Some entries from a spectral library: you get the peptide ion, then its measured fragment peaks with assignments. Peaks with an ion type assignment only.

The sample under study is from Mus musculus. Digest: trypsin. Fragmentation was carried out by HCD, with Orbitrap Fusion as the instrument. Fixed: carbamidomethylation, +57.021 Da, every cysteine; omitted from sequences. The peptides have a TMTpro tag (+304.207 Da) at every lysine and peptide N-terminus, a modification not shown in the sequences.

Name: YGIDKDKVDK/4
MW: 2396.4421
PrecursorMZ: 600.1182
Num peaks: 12
305.2151 31 intact tag
451.3212 100 y1
468.2798 18 b1
549.0217 22 y6^3
549.3627 45 y4^2
566.3489 18 y2
578.3526 17 b7^3
649.7203 22 b9^3
650.8759 39 b6^2
665.4172 26 y3
753.4116 30 b4
1300.7399 13 b6
Confidence: 99%